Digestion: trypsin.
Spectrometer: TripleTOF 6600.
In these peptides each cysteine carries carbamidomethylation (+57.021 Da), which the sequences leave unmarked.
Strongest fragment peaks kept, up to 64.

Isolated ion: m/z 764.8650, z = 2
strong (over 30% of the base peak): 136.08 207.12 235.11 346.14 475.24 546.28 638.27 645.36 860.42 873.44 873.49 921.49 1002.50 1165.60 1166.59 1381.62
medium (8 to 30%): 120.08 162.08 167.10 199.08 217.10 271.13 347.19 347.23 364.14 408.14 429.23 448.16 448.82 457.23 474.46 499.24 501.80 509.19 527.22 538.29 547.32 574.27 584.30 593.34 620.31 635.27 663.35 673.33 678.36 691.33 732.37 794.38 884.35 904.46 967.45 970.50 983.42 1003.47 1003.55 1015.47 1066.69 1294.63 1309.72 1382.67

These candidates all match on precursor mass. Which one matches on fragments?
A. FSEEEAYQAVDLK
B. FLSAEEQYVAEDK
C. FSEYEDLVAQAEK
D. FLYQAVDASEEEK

C
For the b and y ions, the match counts are 6 for A, 2 for B, 15 for C and 2 for D.

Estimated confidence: high, 99%
Interpreted peaks: 120.08: immonium F; 136.08: immonium Y; 217.10: b2-18; 235.11: b2; 271.13: AQA internal; 346.14: b3-18; 347.19: y3; 364.14: b3; 408.14: YED internal; 457.23: y4-18; 475.24: y4; 509.19: b4-18; 527.22: b4; 546.28: y5; 574.27: y10-18^2; 645.36: y6; 691.33: y12^2; 873.49: y8; 884.35: b7; 983.42: b8; 1002.50: y9; 1165.60: y10; 1166.59: y10+i; 1294.63: y11; 1381.62: y12